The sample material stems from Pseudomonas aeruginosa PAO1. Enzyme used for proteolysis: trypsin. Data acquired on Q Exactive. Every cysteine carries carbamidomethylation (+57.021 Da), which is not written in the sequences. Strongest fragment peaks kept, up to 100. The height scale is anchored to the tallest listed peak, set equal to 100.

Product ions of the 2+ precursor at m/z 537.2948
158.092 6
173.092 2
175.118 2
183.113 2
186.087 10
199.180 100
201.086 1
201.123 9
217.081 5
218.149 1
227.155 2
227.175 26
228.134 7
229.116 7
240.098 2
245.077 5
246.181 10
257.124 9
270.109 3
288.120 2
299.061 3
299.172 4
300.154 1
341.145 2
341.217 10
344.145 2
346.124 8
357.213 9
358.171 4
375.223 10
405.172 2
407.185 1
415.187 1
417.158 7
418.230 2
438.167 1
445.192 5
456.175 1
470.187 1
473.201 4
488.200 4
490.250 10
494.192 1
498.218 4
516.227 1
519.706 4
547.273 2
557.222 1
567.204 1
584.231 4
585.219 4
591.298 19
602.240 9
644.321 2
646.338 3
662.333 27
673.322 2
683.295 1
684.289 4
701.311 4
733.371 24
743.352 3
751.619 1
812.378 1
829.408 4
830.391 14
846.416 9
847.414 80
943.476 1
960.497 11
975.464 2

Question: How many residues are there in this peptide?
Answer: Residues: 10.

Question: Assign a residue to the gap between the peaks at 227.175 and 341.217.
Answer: A gap of 114.042 fits asparagine (N), residue mass 114.043.

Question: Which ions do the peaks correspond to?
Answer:
* 158.092 = internal-NA-28
* 173.092 = internal-AT
* 186.087 = internal-NA
* 199.180 = a(2)
* 201.123 = internal-EV-28
* 217.081 = internal-TD
* 227.175 = b(2)
* 228.134 = internal-IN
* 229.116 = internal-EV
* 245.077 = internal-DE
* 246.181 = y(2)
* 257.124 = internal-NAA
* 270.109 = internal-ATD-18
* 288.120 = internal-ATD
* 299.172 = internal-INA
* 341.217 = b(3)
* 344.145 = internal-DEV
* 346.124 = internal-TDE
* 357.213 = y(3)-18
* 358.171 = internal-NAAT
* 375.223 = y(3)
* 417.158 = internal-ATDE
* 445.192 = internal-TDEV
* 490.250 = y(4)
* 591.298 = y(5)
* 644.321 = y(6)-18
* 662.333 = y(6)
* 733.371 = y(7)
* 829.408 = y(8)-18
* 830.391 = y(8)-17
* 847.414 = y(8)
* 943.476 = y(9)-17
* 960.497 = y(9)

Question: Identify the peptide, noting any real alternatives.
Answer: IINAATDEVK
ID confidence: 99%
Could also be: none close